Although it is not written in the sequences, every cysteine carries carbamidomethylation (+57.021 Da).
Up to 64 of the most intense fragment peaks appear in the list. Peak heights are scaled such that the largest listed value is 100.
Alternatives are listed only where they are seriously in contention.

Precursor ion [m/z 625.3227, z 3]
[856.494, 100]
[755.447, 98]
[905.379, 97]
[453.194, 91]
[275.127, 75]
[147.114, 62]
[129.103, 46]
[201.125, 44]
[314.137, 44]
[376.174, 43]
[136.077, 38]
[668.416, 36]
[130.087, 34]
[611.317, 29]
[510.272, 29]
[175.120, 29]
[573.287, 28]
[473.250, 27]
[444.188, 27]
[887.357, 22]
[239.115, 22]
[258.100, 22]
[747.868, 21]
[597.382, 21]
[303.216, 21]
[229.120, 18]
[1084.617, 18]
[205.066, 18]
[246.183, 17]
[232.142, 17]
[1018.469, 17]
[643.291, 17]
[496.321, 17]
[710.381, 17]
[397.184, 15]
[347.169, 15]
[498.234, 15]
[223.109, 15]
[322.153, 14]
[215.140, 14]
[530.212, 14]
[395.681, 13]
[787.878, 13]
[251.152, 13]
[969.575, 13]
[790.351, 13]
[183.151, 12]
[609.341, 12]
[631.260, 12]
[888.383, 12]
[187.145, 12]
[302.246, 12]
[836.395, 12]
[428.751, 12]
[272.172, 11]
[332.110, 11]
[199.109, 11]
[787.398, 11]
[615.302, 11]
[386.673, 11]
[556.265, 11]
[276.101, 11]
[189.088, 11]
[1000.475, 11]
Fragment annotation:
- 147.114: y1 +K
- 246.183: y2 +V
- 496.321: y4 +HI
- 597.382: y5 +T
- 668.416: y6 +A
- 755.447: y7 +S
- 856.494: y8 +T
- 428.751: y8^2+
- 969.575: y9 +L
- 1084.617: y10 +D
- 275.127: b2 +HH
- 376.174: b3 +T
- 790.351: b7
- 395.681: b7^2+
- 905.379: b8 +D
- 453.194: b8^2+
- 1018.469: b9 +L
- 129.103: y1-18
- 130.087: y1-17
- 556.265: b5-18
- 643.291: b6-18
- 322.153: b6-18^2+
- 386.673: b7-18^2+
- 887.357: b8-18
- 444.188: b8-18^2+
- 187.145: int LT-28
- 189.088: int TS
- 199.109: int TP
- 201.125: int DL-28
- 215.140: int LT
- 229.120: int DL
- 239.115: int HT
- 251.152: int HI
- 332.110: int SED
- 397.184: int SATH
- 530.212: int PTSED
Peptide candidates:
1) HHTPTSEDLTSATHIVK (99%)
Chemical formula: C80H128N24O28; Monoisotopic mass: 1872.9330 Da; Share of listed intensity explained: 68%; Source protein: Alpha-2-macroglobulin (A2M, F6RI47); Protein's organism: Equus caballus; Precursor neutral mass: 1872.946 Da; Peptide ends: one end was not made by the enzyme; Order taken from the database: P4-E7, H14-I15

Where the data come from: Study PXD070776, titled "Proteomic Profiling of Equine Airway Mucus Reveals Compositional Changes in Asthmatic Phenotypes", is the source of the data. Sample from Equus caballus. Experimental condition: material: airway mucus from bronchoalveolar lavage fluid; extract: Alcian Blue precipitated mucus pellet, FASP tryptic digest. Peptides were generated by digestion with trypsin. Fragmentation by HCD; spectra measured on Q Exactive HF.